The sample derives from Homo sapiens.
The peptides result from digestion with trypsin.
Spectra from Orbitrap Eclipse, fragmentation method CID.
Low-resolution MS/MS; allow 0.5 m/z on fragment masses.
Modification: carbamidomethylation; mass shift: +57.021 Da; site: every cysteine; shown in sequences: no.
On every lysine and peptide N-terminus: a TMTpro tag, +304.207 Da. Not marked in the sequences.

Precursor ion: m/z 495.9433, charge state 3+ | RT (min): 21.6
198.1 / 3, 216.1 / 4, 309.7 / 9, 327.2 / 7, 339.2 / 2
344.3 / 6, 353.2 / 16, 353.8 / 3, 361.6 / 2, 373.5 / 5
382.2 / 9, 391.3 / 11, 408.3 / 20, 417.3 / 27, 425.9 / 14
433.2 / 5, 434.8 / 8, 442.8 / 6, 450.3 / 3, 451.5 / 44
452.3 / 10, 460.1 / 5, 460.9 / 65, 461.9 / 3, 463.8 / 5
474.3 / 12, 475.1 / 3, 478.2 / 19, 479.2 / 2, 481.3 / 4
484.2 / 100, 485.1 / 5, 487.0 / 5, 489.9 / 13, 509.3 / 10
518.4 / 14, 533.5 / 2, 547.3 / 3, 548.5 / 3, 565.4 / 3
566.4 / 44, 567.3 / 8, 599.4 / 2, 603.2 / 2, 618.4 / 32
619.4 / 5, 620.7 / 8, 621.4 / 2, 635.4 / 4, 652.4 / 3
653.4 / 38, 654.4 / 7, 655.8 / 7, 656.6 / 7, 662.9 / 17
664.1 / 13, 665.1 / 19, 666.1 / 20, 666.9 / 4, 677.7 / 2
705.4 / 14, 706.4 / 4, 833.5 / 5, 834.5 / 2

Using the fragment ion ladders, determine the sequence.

Precursor m/z 495.9433 at 3+ works out to 1484.808 Da neutral mass.

y ions read from the C-terminal end; the starting point is water plus a proton (19.018):
y1 451.5: +432.5 = K(+304.21)
y2 566.4: +114.9 = D
y3 653.4: +87.0 = S
How far from the last y ion to MH+? 832.4 = a stretch that the mass alone does not identify

The b ions, taken from the N-terminus, build up from a proton (1.007):
b1 433.2: +432.2 = Q with the terminal +304.21
b(n) 547.3: +114.1 = possibly N, or G + G
b(n) 618.4: +71.1 = A
b(n) 705.4: +87.0 = S
b(n) 833.5: +128.1 = Q
Mass difference, last b ion to MH+ minus H2O: 634.3 = a stretch that the mass alone does not identify

Sequence with mass gaps: Q[114.1]ASQSDK.

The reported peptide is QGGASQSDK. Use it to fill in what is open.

GG accounts for the 114.1 gap (calc. 114.043).
Calculated mass 1484.808 Da; observed 1484.808 Da.

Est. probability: 0.99
What each peak is: b7++ at 460.9, y2 at 566.4, y1 at 451.5, y3 at 653.4, b4 at 618.4, b6++ at 417.3, b6-H2O++ at 408.3, b5++ at 353.2, b8++ or y8-H2O++ at 518.4, y5-H2O++ at 425.9, b5 at 705.4, y4++ at 391.3, b8-H2O++ at 509.3, y4-H2O++ at 382.2, b4++ at 309.7, y5++ at 434.8, y2 M+1 at 567.3, y3 M+1 at 654.4, b6 at 833.5, b1 at 433.2, b4 M+1 at 619.4, b5 M+1 at 706.4, y3-H2O at 635.4, b3 at 547.3, b6 M+1 at 834.5